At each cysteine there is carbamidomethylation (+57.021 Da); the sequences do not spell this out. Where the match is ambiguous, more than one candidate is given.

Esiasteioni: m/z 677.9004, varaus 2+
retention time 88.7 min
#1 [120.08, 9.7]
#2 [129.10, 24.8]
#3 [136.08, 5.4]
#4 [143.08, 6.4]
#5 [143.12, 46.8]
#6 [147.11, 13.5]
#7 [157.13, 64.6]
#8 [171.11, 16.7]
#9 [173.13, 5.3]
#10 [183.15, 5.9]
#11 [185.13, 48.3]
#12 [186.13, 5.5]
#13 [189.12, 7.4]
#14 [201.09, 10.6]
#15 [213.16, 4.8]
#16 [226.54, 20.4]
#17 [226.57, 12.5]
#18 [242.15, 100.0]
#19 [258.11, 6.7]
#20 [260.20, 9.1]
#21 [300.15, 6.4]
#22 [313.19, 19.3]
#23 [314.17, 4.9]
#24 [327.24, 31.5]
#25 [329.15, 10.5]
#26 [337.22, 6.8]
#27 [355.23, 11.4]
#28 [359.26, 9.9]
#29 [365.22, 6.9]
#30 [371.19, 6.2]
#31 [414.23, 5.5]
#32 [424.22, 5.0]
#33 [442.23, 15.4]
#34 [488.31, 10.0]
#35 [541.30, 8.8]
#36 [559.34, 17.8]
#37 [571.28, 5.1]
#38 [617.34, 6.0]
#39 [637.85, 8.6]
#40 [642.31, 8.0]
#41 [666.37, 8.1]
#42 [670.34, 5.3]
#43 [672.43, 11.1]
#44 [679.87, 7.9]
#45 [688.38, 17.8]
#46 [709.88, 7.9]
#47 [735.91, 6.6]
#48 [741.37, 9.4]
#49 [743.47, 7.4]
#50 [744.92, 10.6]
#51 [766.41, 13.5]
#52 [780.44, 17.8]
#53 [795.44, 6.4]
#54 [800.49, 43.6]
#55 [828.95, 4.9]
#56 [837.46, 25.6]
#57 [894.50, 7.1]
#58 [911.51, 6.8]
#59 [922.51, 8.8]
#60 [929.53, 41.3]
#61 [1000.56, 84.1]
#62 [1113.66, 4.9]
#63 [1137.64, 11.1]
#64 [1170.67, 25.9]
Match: ALGIAEGAIAEVLK (99%)
Modified residues: none | Cleavages seen: 12 of 13 | Protein match: Acyl-CoA dehydrogenase (Ferpe_1160, H9UCL6) | Location: 250-263 | Specificity: one end was not made by the enzyme
Identified fragments: 129.10 y1-H2O; 143.12 internal LG-CO; 147.11 y1; 157.13 a2; 171.11 internal LG; 185.13 b2; 201.09 internal AE; 213.16 internal VL; 242.15 b3; 258.11 internal AEG; 260.20 y2; 300.15 internal AEV; 313.19 internal GAIA; 327.24 a4; 329.15 internal AEGA; 337.22 b4-H2O; 355.23 b4; 359.26 y3; 371.19 internal GIAE; 488.31 y4; 559.34 y5; 672.43 y6; 743.47 y7; 800.49 y8; 929.53 y9; 1000.56 y10; 1113.66 y11; 1170.67 y12

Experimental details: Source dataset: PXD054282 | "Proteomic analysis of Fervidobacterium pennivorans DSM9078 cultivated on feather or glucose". The sample under study is from Fervidobacterium pennivorans DSM 9078. Proteolysis: trypsin. Note that the instrument was Orbitrap Exploris 480.